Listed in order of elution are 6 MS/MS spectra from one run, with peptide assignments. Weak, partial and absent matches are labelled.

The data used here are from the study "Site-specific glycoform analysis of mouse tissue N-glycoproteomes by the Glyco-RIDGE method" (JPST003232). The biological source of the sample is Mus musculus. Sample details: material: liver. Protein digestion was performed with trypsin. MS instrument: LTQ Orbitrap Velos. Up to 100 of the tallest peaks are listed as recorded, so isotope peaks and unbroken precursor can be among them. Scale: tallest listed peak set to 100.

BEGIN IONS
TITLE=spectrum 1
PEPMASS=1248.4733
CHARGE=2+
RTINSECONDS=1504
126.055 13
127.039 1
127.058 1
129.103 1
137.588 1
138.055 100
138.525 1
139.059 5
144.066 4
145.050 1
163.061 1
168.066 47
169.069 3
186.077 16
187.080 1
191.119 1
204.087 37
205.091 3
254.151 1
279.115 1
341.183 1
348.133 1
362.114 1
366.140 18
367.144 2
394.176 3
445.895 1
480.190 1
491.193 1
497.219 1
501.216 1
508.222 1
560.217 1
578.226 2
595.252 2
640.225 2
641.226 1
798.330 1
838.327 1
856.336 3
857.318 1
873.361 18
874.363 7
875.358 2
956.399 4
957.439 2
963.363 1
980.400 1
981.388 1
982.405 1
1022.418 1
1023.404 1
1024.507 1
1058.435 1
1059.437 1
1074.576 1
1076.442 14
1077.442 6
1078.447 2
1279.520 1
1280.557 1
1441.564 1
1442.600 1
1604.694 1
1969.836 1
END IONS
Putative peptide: MFSN(+1622.58)C(+57.02)SK - 90%
Molecular formula: C97H158N14O57S2
Explained peaks: 129.103: y1-H2O, 138.055: ox HexNAc fragment, 139.059: ox HexNAc fragment 13C, 144.066: ox HexNAc fragment, 168.066: ox HexNAc-2H2O, 169.069: ox HexNAc-2H2O 13C, 186.077: ox HexNAc-H2O, 187.080: ox HexNAc-H2O 13C, 204.087: ox HexNAc, 205.091: ox HexNAc 13C, 362.114: int. SNC(+57.02), 366.140: ox HexHexNAc, 367.144: ox HexHexNAc 13C, 394.176: y3, 480.190: b4, 491.193: y4-NH3, 578.226: y5-NH3, 595.252: y5, 640.225: b5, 641.226: b5 13C, 873.361: Y0, 874.363: Y0 13C, 875.358: Y0 13C2, 1076.442: Y1, 1077.442: Y1 13C, 1078.447: Y1 13C2, 1279.520: Y2

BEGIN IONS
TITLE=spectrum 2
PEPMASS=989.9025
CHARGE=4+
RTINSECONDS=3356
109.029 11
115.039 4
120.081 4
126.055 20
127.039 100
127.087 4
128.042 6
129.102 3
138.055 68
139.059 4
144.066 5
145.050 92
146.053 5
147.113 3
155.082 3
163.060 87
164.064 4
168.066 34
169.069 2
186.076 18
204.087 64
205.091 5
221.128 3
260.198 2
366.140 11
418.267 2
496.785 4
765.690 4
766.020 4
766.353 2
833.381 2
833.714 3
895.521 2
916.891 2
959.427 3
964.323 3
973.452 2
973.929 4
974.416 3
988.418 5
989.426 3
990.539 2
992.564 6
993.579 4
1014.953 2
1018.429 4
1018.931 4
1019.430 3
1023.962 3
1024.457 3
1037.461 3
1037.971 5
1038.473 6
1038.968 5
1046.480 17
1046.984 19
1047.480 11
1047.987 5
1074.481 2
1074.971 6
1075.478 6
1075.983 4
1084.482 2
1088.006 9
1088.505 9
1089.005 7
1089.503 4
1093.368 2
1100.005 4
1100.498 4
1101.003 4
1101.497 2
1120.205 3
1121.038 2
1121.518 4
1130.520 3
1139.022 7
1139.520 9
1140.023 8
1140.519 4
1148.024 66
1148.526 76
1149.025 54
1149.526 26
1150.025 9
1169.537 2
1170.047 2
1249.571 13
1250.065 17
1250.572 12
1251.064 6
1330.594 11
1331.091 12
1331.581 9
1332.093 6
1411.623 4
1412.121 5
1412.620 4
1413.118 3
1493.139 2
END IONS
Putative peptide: FTEC(+57.02)C(+57.02)HEERPLN(+1864.63)TSALK - 90%
Molecular formula: C157H254N28O85S2
Explained peaks: 120.081: immonium F, 129.102: y1-H2O, 138.055: ox HexNAc fragment, 139.059: ox HexNAc fragment 13C, 144.066: ox HexNAc fragment, 147.113: y1, 168.066: ox HexNAc-2H2O, 169.069: ox HexNAc-2H2O 13C, 186.076: ox HexNAc-H2O, 204.087: ox HexNAc, 205.091: ox HexNAc 13C, 221.128: a2, 260.198: y2, 366.140: ox HexHexNAc, 418.267: y4, 765.690: Y1(3+), 766.020: Y1(3+) 13C, 766.353: Y1(3+) 13C2, 833.381: Y2(3+), 833.714: Y2(3+) 13C, 916.891: b15(2+), 964.323: b7, 1046.480: Y0(2+), 1046.984: Y0(2+) 13C, 1047.480: Y0(2+) 13C2, 1047.987: Y0(2+) 13C3, 1093.368: b8, 1148.024: Y1(2+), 1148.526: Y1(2+) 13C, 1149.025: Y1(2+) 13C2, 1149.526: Y1(2+) 13C3, 1249.571: Y2(2+), 1250.065: Y2(2+) 13C, 1250.572: Y2(2+) 13C2, 1251.064: Y2(2+) 13C3, 1330.594: Y3(2+), 1331.091: Y3(2+) 13C, 1331.581: Y3(2+) 13C2, 1332.093: Y3(2+) 13C3, 1411.623: Y4(2+), 1412.121: Y4(2+) 13C, 1412.620: Y4(2+) 13C2, 1413.118: Y4(2+) 13C3

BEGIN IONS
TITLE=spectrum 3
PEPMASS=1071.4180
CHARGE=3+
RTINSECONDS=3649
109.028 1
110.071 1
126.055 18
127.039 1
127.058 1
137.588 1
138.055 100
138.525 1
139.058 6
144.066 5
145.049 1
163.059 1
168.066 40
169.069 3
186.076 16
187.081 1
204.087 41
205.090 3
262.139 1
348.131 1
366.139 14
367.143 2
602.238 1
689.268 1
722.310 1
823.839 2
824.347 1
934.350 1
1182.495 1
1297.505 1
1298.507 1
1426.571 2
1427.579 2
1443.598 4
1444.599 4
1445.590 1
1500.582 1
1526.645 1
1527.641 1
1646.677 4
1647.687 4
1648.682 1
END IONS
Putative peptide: unknown

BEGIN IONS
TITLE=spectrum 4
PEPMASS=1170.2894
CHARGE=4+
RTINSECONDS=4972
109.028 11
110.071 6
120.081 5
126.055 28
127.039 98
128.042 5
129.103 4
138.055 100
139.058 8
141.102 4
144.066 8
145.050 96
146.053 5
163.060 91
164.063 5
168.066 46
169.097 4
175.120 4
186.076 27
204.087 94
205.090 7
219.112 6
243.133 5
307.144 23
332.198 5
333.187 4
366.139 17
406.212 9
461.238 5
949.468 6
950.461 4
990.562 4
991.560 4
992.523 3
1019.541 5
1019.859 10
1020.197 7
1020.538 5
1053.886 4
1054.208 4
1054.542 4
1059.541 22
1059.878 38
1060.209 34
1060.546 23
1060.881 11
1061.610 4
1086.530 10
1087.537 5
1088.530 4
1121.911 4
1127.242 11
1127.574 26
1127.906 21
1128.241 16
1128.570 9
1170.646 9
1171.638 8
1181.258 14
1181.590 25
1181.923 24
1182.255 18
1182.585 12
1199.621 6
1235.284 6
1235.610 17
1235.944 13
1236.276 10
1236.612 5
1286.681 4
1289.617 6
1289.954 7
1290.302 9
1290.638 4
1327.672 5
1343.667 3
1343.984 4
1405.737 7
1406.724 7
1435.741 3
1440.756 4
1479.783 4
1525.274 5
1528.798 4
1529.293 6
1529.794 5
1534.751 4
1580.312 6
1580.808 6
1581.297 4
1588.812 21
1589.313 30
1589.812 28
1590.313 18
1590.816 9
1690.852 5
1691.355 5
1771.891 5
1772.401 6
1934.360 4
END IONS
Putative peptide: APPRN(+1702.58)YSVVVMFTALQLHRQC(+57.02)VVC(+57.02)K at M+2 - 90%
Molecular formula: C195H319N41O84S3
Explained peaks: 110.071: immonium H, 120.081: immonium F, 129.103: y1-H2O, 138.055: ox HexNAc fragment, 139.058: ox HexNAc fragment 13C, 141.102: a2, 144.066: ox HexNAc fragment, 168.066: ox HexNAc-2H2O, 169.097: b2, 186.076: ox HexNAc-H2O, 204.087: ox HexNAc, 205.090: ox HexNAc 13C, 307.144: y2, 366.139: ox HexHexNAc, 406.212: y3, 949.468: y7, 1059.541: Y1(3+), 1059.878: Y1(3+) 13C, 1060.209: Y1(3+) 13C2, 1060.546: Y1(3+) 13C3, 1086.530: y8, 1087.537: y8 13C, 1127.242: Y2(3+), 1127.574: Y2(3+) 13C, 1127.906: Y2(3+) 13C2, 1128.241: Y2(3+) 13C3, 1181.258: Y3(3+), 1181.590: Y3(3+) 13C, 1181.923: Y3(3+) 13C2, 1182.255: Y3(3+) 13C3, 1199.621: y9, 1327.672: y10, 1440.756: y11, 1588.812: Y1(2+), 1589.313: Y1(2+) 13C, 1589.812: Y1(2+) 13C2, 1590.313: Y1(2+) 13C3

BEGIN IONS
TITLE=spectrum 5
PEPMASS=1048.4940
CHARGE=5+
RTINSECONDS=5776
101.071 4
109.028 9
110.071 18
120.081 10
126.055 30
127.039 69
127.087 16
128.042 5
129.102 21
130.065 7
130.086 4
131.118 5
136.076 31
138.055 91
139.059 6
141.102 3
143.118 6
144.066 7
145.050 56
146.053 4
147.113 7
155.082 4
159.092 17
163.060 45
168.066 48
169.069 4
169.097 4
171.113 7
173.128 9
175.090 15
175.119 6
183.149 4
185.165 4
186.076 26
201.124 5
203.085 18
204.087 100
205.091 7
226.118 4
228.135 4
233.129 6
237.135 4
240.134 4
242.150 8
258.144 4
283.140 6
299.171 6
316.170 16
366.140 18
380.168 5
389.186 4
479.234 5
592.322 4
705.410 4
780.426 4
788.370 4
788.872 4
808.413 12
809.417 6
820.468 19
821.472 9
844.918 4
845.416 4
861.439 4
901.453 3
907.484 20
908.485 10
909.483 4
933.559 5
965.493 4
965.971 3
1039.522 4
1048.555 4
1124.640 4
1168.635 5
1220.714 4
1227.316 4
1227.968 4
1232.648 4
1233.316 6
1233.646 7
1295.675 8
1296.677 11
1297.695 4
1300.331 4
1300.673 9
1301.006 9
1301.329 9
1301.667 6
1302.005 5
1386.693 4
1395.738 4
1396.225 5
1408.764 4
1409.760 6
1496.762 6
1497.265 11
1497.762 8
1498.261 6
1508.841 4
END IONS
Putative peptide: AMLLNQHVPMESSHLLQFVN(+1540.53)WSSLLPERYKK at M+2 - 90%
Molecular formula: C226H359N47O90S2
Explained peaks: 101.071: immonium Q, 110.071: immonium H, 120.081: immonium F, 129.102: y1-H2O, 130.086: y1-NH3, 136.076: immonium Y, 138.055: ox HexNAc fragment, 139.059: ox HexNAc fragment 13C, 144.066: ox HexNAc fragment, 147.113: y1, 159.092: immonium W, 168.066: ox HexNAc-2H2O, 169.069: ox HexNAc-2H2O 13C, 173.128: int. SL-CO, 175.090: a2, 186.076: ox HexNAc-H2O, 201.124: int. SL, 203.085: b2, 204.087: ox HexNAc, 205.091: ox HexNAc 13C, 228.135: int. LN, 237.135: int. HV, 242.150: int. LQ, 316.170: b3, 366.140: ox HexHexNAc, 380.168: int. NQH, 479.234: int. NQHV, 705.410: y5-H2O, 788.370: b14(2+), 788.872: b14(2+) 13C, 808.413: b7, 809.417: b7 13C, 820.468: y6, 821.472: y6 13C, 844.918: b15(2+), 845.416: b15(2+) 13C, 901.453: b16(2+), 907.484: b8, 908.485: b8 13C, 909.483: b8 13C2, 933.559: y7, 965.493: b17(2+), 1220.714: y10, 1232.648: Y0(3+), 1300.331: Y1(3+), 1300.673: Y1(3+) 13C, 1301.006: Y1(3+) 13C2, 1301.329: Y1(3+) 13C3, 1386.693: y23-NH3(2+)

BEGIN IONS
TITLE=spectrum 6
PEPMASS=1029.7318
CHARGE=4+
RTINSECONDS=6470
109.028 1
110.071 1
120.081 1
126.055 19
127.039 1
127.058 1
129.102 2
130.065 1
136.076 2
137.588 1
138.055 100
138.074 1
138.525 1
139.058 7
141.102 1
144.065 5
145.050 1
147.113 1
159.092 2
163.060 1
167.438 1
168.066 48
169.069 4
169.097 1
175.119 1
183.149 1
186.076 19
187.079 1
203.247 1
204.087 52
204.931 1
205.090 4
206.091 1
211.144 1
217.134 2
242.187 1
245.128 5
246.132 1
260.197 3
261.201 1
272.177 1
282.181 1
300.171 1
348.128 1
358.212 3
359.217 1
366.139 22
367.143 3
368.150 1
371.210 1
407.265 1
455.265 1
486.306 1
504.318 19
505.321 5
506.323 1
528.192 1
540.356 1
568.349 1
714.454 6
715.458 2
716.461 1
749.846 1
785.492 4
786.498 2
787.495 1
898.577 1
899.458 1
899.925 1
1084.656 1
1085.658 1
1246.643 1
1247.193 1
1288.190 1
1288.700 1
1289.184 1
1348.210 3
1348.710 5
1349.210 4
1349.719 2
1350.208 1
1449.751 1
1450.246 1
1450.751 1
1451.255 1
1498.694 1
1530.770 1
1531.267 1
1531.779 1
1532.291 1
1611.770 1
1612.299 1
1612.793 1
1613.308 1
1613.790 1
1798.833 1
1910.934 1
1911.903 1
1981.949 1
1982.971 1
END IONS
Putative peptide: none found